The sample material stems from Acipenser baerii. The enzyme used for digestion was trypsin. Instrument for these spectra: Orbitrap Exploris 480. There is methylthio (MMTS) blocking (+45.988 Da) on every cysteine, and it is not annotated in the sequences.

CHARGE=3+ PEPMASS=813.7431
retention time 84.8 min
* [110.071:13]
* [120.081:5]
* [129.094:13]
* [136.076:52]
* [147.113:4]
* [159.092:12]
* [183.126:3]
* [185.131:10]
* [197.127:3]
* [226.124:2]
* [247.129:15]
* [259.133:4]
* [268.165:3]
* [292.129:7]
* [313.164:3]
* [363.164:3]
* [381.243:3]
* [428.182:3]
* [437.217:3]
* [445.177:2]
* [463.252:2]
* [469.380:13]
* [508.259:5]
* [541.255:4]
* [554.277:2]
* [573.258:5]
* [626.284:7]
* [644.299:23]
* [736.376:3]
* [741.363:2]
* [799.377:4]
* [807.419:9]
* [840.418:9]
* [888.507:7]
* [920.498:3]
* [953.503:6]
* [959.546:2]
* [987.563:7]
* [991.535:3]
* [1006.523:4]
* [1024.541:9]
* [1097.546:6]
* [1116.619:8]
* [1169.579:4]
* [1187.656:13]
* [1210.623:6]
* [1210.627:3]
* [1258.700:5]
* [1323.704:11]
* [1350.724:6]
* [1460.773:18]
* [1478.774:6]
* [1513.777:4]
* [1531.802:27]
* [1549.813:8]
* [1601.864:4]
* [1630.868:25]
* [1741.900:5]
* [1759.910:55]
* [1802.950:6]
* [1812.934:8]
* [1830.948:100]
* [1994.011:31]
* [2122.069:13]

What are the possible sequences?
GASDNKAPVLAWIHAVEAYQALD
Confidence: 0.99

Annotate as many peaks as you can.
247.129 y2; 573.258 b6; 644.299 b7; 840.418 b9; 953.503 b10; 1024.541 b11; 1210.623 b12; 1323.704 b13; 1460.773 b14; 1531.802 b15; 1630.868 b16; 1759.910 b17; 1830.948 b18; 1994.011 b19; 2122.069 b20; 626.284 b7-H2O; 1006.523 b11-H2O; 1513.777 b15-H2O; 807.419 b16-NH3++; 1741.900 b17-H2O; 1812.934 b18-H2O; 1802.950 a18; 197.127 int PV; 268.165 int APV; 292.129 int YQ; 363.164 int AYQ; 437.217 int HAVE; 110.071 imm. H; 136.076 imm. Y; 159.092 imm. W